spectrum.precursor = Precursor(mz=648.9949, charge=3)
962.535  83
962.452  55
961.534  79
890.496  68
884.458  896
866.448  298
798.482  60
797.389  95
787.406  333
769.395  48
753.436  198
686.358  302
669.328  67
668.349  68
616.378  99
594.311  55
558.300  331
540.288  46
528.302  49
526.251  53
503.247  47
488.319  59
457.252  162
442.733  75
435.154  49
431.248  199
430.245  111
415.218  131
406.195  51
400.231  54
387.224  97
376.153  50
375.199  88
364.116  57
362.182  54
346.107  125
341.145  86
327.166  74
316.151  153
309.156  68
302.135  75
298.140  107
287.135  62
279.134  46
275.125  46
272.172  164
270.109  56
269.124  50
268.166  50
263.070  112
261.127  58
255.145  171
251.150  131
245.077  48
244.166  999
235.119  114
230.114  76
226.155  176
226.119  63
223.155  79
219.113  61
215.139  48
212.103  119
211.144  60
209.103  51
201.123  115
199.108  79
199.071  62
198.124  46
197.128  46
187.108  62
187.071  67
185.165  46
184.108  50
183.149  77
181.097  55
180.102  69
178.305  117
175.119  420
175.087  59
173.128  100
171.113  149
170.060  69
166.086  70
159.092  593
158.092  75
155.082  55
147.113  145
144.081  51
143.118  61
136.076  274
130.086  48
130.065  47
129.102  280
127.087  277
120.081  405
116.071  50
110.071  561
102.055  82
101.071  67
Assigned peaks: 175.12 = y1 +R, 272.17 = y2 +P, 400.23 = y3 +Q, 457.25 = y4 +G, 558.30 = y5 +T, 686.36 = y6 +Q, 787.41 = y7 +T, 884.46 = y8 +P, 442.73 = y8(2+), 201.12 = b2 +LS, 316.15 = b3 +D, 415.22 = b4 +V, 528.30 = b5 +I, 962.45 = b9, 158.09 = y1-NH3, 255.15 = y2-NH3, 540.29 = y5-H2O, 668.35 = y6-H2O, 669.33 = y6-NH3, 769.40 = y7-H2O, 866.45 = y8-H2O, 298.14 = b3-H2O, 173.13 = a2, 387.22 = a4, 268.17 = AVP internal, 269.12 = QTG-H2O internal, 287.14 = QTG internal, 302.14 = SDV internal, 309.16 = PTQ-H2O internal, 327.17 = PTQ internal, 346.11 = M[+15.9949]DT-H2O internal, 364.12 = M[+15.9949]DT internal, 376.15 = IM[+15.9949]D internal, 435.15 = M[+15.9949]DTA internal, 101.07 = Imm-Q
First choice: LSDVIM[+15.9949]DTAVPTQTGQPR
P(correct): 0.99
Modified residues: oxidation on M6 | Chemical formula: C81H137N23O30S | Precursor mass error: +0.3 ppm | Cleavages seen: 13 of 17 | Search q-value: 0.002 | Termini: one end was not made by the enzyme | Order not fixed by the main ion series: L1-S2, M6-A9

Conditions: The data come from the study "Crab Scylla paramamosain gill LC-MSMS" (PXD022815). Taxon: Scylla paramamosain. Digestion of the proteins employed trypsin. Peptides were fragmented with HCD and the spectra were recorded on Orbitrap Fusion Lumos.